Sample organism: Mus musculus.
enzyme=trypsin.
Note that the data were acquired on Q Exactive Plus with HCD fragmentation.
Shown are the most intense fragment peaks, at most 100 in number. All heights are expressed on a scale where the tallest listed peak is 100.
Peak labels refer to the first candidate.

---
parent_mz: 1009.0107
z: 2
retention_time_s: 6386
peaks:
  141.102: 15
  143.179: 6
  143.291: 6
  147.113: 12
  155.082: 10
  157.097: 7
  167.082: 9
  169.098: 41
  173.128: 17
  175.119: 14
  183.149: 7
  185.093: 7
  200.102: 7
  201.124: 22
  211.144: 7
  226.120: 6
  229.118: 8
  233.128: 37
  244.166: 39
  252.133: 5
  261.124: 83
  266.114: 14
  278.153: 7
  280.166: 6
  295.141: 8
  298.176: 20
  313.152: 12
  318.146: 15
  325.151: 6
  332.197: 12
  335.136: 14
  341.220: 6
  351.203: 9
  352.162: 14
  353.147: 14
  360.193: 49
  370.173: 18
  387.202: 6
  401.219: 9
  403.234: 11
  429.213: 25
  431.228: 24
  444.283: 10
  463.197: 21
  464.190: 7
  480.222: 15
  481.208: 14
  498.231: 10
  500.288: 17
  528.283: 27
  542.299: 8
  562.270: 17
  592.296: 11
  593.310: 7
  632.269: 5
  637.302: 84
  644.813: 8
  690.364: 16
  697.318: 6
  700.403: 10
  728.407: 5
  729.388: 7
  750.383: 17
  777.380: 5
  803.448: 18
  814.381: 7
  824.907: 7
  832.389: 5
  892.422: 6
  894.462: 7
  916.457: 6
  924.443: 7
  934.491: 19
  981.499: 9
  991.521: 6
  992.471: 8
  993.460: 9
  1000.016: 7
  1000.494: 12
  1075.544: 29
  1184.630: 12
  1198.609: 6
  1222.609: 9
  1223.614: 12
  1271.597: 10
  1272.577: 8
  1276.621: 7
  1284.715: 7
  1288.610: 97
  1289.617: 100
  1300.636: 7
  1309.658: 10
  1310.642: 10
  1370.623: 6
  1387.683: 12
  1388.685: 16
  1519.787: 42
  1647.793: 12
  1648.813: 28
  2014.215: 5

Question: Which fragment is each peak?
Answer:
m/z 147.113: y1
m/z 244.166: y2
m/z 266.114: b3-NH3
m/z 352.162: b4-H2O
m/z 353.147: b4-NH3
m/z 370.173: b4
m/z 444.283: y4
m/z 480.222: b5-H2O
m/z 481.208: b5-NH3
m/z 498.231: b5
m/z 690.364: b7-H2O
m/z 916.457: y16++
m/z 1000.494: prec-NH3++
m/z 1075.544: y9
m/z 1222.609: y10
m/z 1223.614: y10 13C
m/z 1309.658: y11
m/z 1519.787: y13

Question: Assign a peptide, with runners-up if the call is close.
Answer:
* QGPSQPLSFPENYQSLPK (very strong, 99%)

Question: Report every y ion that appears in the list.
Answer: y1, y2, y4, y9, y10, y11, y13 and y16.

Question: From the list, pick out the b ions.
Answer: b4 and b5.

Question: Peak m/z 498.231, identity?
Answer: Ion: b5. m/z: 498.231. Corresponds to the first 5 residues (QGPSQ), charge 1+.